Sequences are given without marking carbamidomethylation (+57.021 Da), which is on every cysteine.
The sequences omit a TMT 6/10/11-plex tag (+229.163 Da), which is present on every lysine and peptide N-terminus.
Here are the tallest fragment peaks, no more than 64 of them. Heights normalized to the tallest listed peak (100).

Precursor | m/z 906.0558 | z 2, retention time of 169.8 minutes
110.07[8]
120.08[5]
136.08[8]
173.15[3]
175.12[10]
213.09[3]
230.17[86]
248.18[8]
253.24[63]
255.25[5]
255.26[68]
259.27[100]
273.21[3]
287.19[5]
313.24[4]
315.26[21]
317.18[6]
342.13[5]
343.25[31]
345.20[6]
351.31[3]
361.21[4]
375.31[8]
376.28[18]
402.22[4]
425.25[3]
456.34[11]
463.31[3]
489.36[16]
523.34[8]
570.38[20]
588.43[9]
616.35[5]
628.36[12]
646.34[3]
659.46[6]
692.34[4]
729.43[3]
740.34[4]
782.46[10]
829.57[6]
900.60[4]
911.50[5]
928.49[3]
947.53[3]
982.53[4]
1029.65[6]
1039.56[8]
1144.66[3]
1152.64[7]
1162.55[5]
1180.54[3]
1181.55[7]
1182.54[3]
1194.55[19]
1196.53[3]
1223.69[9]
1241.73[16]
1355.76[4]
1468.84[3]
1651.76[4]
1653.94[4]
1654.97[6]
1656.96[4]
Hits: {"IINPDEAGLAVLK": "very strong"}
Monoisotopic mass: 1810.0970 Da
Backbone bonds with an ion: 11 of 12
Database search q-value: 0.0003
Precursor neutral mass: 1810.097 Da
Residues whose order the peaks leave open: P4-D5
Ion assignments: whole tag at 230.17 | a1 at 315.26 | internal PDE at 342.13 | b1 at 343.25 | y1 at 376.28 | b2 at 456.34 | y2 at 489.36 | b3 at 570.38 | y3 at 588.43 | y4 at 659.46 | b5 at 782.46 | y6 at 829.57 | y7 at 900.60 | b6 at 911.50 | y8 at 1029.65 | b8 at 1039.56 | b9 at 1152.64 | b10 at 1223.69 | y10 at 1241.73 | y11 at 1355.76

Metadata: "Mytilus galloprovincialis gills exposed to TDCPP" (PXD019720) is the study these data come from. The sample derives from Mytilus galloprovincialis. The sample: run type: fraction series; material: gills; mixed conditions: control, solvent control (acetone) and TDCPP 10 µg/L at 7 and 28 days; extract: high pH reversed-phase peptide fraction; fraction: fraction 5. Proteins were cut into peptides with trypsin. Analysis was carried out on LTQ Orbitrap Elite.